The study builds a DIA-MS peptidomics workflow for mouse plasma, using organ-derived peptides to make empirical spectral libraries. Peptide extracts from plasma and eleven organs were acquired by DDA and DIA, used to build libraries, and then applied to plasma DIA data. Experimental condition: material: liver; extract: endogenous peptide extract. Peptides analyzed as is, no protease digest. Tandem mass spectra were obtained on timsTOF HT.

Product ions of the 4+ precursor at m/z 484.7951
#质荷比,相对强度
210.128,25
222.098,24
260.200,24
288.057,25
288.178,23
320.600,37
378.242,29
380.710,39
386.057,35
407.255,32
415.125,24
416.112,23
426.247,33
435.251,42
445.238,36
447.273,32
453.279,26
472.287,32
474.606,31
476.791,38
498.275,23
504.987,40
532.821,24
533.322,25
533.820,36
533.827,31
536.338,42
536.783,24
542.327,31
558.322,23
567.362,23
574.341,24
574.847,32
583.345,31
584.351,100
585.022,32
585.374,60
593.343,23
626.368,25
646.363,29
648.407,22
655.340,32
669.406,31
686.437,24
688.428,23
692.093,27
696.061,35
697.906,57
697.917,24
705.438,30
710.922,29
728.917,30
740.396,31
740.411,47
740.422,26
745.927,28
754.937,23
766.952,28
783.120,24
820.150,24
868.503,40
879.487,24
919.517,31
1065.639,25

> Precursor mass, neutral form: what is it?
A neutral mass of 1935.151 Da follows from (m/z − 1.00728) × 4.

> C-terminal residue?
Lysine (K).

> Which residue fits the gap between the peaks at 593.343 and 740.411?
Observed 147.068, residue mass 147.068, matched to phenylalanine (F).

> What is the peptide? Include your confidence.
SVLKNTKTPVKFWFLK (prob. 99%)

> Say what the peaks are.
y2+ at 260.200; y6-NH3++ at 426.247; y8++ at 532.821; y8++ M+1 at 533.322; y8++ M+2 at 533.827; b5+ at 542.327; y9-H2O++ at 574.341; y9-H2O++ M+1 at 574.847; y9++ at 583.345; y4+ at 593.343; y11++ at 697.917; y5+ at 740.411; y12-H2O++ at 745.927; y12++ at 754.937; y6+ at 868.503